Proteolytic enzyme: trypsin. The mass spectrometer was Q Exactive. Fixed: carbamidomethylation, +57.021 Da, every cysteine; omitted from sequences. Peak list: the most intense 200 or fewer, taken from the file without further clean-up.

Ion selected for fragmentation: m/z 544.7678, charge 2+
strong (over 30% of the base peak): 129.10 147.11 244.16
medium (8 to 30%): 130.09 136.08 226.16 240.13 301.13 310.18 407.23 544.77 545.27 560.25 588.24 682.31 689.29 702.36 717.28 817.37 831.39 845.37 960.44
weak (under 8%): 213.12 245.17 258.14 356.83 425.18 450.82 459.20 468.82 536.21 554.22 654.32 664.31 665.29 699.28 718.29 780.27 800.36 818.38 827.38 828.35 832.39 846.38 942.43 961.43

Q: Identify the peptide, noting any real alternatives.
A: KEEGTHYPK
Probability correct: 90%

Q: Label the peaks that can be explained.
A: 129.10 (y1-H2O); 130.09 (y1-NH3); 136.08 (Y immonium); 147.11 (y1); 226.16 (y2-H2O); 240.13 (b2-H2O); 244.16 (y2); 245.17 (y2 13C); 258.14 (b2); 301.13 (internal HY); 407.23 (y3); 425.18 (internal EGTH); 459.20 (internal GTHY); 544.77 (precursor²⁺); 545.27 (precursor²⁺ 13C); 664.31 (b6-H2O); 665.29 (b6-NH3); 682.31 (b6); 702.36 (y6); 827.38 (b7-H2O); 828.35 (b7-NH3); 831.39 (y7); 832.39 (y7 13C); 845.37 (b7); 942.43 (b8); 960.44 (y8)

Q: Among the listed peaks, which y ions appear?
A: y1, y2, y3, y6, y7 and y8.

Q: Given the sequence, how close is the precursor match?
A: Calc. m/z 544.7722, error -8.1 ppm.

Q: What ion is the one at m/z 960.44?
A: mz=960.44; ion=y8; description=the last 8 residues (EEGTHYPK), charge 1+